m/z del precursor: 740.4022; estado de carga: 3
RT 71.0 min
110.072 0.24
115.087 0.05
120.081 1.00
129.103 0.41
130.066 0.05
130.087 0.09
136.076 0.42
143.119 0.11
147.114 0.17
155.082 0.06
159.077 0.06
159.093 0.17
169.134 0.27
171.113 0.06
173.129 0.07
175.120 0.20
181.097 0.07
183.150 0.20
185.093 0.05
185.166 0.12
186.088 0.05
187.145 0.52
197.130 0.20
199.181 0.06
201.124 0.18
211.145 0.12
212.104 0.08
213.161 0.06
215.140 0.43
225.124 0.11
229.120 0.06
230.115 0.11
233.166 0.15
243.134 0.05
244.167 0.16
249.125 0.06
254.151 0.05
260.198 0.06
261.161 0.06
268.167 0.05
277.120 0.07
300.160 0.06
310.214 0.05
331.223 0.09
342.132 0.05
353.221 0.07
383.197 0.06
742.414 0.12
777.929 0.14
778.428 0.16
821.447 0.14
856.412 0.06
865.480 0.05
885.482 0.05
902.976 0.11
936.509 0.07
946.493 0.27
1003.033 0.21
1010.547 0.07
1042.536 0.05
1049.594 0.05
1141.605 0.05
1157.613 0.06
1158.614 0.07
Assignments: 136.076 Y immonium, 159.093 W immonium, 175.120 y1, 187.145 a2, 197.130 b2-H2O, 215.140 b2, 310.214 b3-H2O, 331.223 y2, 777.929 y14^2, 778.428 y14^2+i, 821.447 y15^2, 902.976 y16^2, 946.493 y17^2, 1003.033 y18^2, 1042.536 y10-NH3, 1141.605 y11-NH3
Peptide call: TLLSYSPWIVSVAAAVDDRR (prob. 90%)
Elemental formula: C100H159N27O30; Mass error: +4.6 ppm; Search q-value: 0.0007; Neutral mass: 2218.185 Da; Order not fixed by the main ion series: T1-L2, P7-D18

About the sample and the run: Digestion: trypsin. Peptide fragmentation: HCD.